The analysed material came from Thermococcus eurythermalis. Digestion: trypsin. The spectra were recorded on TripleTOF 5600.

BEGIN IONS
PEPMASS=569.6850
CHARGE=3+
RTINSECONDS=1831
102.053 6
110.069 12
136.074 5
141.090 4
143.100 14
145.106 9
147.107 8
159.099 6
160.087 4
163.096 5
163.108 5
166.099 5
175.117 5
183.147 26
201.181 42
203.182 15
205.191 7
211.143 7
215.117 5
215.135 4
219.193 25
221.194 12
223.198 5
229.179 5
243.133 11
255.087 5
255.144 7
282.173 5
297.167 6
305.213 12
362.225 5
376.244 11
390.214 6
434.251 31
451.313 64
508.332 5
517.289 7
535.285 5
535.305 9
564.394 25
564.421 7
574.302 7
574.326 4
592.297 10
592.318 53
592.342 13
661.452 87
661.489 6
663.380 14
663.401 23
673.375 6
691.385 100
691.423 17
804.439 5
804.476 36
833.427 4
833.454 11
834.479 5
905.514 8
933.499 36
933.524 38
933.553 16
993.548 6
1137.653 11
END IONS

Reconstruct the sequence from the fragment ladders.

Precursor at m/z 569.6850 and 3+, hence neutral mass 1706.033 Da.

The y series is read from the C-terminus and starts from water plus a proton (19.018):
y1 451.313: +432.295 = K(+304.21)
y2 564.394: +113.081 = L/I
y3 661.452: +97.058 = P
What is left from the last y ion to MH+: 1045.59 = a gap (residues unknown)

From the N-terminus, the b series, with one proton (1.007) as its origin:
b1 434.251: +433.244 = E with the terminal +304.21
b2 535.305: +101.054 = T
b3 592.318: +57.013 = G
b4 691.385: +99.067 = V
b5 804.476: +113.091 = L/I
b6 933.524: +129.048 = E

Between the cleavages of b 933.524 and y 661.452, by the precursor mass: 113.07 = L/I

The peptide matched here is (itraq8)-ETGVLEIPLK(itraq8); its mass is calculated as 1706.044 Da. These steps cannot tell L from I.

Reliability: 99%
Peak assignments: 102.053 = Imm-E, 183.147 = internal-IP-CO, 211.143 = internal-IP, 243.133 = internal-LE, 434.251 = b1, 451.313 = y1, 517.289 = b2-H2O, 535.305 = b2, 564.394 = y2, 574.302 = b3-H2O, 592.318 = b3, 661.452 = y3, 673.375 = b4-H2O, 691.385 = b4, 804.476 = b5, 905.514 = a6, 933.524 = b6